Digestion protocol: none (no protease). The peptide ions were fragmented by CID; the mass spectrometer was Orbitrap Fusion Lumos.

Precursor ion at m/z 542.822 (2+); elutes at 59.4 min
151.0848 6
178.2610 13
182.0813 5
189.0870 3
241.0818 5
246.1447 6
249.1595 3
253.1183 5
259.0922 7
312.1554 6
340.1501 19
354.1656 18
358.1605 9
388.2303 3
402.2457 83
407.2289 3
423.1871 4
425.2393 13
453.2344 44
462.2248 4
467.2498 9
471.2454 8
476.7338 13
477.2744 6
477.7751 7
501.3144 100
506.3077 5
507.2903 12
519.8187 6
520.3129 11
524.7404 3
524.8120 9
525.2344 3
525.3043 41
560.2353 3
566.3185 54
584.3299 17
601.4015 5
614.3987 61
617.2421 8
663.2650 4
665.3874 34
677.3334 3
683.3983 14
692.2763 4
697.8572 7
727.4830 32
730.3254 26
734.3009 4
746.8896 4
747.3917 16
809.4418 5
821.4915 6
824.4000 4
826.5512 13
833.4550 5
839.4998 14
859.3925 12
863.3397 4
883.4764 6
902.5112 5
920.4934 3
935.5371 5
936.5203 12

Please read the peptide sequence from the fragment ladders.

The precursor at m/z 542.822 with charge 2+ has a neutral mass of 1083.629 Da.

y ladder as read from the C-terminus, with water plus a proton (19.018) as the base:
y2 246.1447: +227.1269 = possibly A + R, or L/I + N, or Q + V
y3 402.2457: +156.1010 = R
y4 501.3144: +99.0687 = V
y5 614.3987: +113.0843 = L/I
y6 727.4830: +113.0843 = L/I
y7 826.5512: +99.0682 = V
Remaining mass between the last y ion and MH+: 258.09 = tentatively E + E

b series, read from the N-terminus, starting from a proton (1.007):
b2 259.0922: +258.0849 = tentatively E + E
b3 358.1605: +99.0683 = V
b4 471.2454: +113.0849 = L/I
b5 584.3299: +113.0845 = L/I
b6 683.3983: +99.0684 = V
b7 839.4998: +156.1015 = R
The whole peptide (MH+ - H2O) lies 227.13 above the last b ion, matching possibly A + R, or L/I + N, or Q + V

Putting the steps together: [258.0849 Da]VLLVR[227.1269 Da]. This is not a full sequence. L stands for leucine or isoleucine, which have the same mass.

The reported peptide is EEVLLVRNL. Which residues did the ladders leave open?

- EE: calculated 258.085, observed 258.0849
- NL: calculated 227.127, observed 227.1269
Its calculated mass is 1083.629 Da, and the precursor gives 1083.629.

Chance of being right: 99%
Assigned peaks:
mz,ion
501.3144,y4
402.2457,y3
614.3987,y5
566.3185,b5-H2O
453.2344,b4-H2O
665.3874,b6-H2O
727.4830,y6
340.1501,b3-H2O
584.3299,b5
839.4998,b7
683.3983,b6
826.5512,y7
936.5203,b8-NH3
358.1605,b3
471.2454,b4
259.0922,b2
477.7751,b8²⁺ 13C
477.2744,b8²⁺
821.4915,b7-H2O
246.1447,y2
241.0818,b2-H2O
935.5371,b8-H2O